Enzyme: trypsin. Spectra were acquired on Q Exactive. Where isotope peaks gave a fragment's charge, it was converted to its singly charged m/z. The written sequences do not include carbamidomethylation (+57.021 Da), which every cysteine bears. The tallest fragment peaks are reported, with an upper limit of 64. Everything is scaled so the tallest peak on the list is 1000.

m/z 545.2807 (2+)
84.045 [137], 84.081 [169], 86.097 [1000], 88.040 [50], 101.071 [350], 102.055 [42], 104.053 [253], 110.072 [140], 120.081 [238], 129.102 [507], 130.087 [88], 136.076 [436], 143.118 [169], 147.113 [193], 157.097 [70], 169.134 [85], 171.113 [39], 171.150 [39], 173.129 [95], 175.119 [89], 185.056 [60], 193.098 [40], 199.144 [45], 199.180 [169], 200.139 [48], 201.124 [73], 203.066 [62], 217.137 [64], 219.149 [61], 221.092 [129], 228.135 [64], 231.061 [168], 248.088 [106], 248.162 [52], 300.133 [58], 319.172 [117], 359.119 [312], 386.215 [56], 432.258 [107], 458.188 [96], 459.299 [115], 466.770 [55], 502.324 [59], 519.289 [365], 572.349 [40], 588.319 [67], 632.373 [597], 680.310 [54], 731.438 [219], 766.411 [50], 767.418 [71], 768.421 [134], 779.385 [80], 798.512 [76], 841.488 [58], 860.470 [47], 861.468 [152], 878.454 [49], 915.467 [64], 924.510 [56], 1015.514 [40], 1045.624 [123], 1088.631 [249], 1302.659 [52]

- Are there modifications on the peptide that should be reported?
  No, none to report.

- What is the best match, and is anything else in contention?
  DDQVLSISGR (confidence 99%)

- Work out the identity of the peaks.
  84.045: Q-NH3 immonium
86.097: L/I immonium
88.040: a1
101.071: Q immonium
175.119: y1
203.066: a2
231.061: b2
319.172: y3
359.119: b3
432.258: y4
458.188: b4
519.289: y5
632.373: y6
731.438: y7
841.488: y8-H2O